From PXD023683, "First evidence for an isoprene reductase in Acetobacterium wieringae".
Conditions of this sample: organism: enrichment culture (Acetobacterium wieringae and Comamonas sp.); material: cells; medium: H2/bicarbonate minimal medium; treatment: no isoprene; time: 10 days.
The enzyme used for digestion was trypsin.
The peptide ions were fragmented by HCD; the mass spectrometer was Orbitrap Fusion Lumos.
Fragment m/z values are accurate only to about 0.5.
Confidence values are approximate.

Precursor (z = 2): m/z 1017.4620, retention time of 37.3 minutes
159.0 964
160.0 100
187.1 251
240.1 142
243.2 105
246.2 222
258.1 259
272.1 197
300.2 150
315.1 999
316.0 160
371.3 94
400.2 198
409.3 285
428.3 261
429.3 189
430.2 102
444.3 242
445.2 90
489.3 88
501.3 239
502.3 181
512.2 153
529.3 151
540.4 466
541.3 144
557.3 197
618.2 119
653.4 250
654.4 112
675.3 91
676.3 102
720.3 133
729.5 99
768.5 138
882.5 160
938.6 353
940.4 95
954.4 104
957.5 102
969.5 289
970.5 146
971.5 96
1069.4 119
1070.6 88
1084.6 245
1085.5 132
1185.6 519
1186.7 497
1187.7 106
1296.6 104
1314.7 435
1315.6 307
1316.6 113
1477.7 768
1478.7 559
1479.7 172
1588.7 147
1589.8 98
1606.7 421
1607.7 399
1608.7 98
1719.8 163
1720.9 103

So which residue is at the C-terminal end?
K, that is, lysine.

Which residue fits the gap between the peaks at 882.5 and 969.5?
The gap comes to 87.0. The residue that fits is serine (S), residue mass 87.0.

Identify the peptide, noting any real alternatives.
{"GAWLEYETDSNDIMYVK": "firm"}

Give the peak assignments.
[(159.0, "imm(W)"), (246.2, "y2+"), (315.1, "b3+"), (400.2, "a4+"), (409.3, "y3+"), (428.3, "b4+"), (529.3, "a5+"), (540.4, "y4+"), (541.3, "y4+ M+1"), (557.3, "b5+"), (653.4, "y5+"), (654.4, "y5+ M+1"), (720.3, "b6+"), (768.5, "y6+"), (882.5, "y7+"), (969.5, "y8+"), (970.5, "y8+ M+1"), (1084.6, "y9+"), (1085.5, "y9+ M+1"), (1185.6, "y10+"), (1314.7, "y11+"), (1315.6, "y11+ M+1"), (1477.7, "y12+"), (1478.7, "y12+ M+1"), (1588.7, "y13-H2O+"), (1589.8, "y13-H2O+ M+1"), (1606.7, "y13+"), (1607.7, "y13+ M+1"), (1719.8, "y14+"), (1720.9, "y14+ M+1")]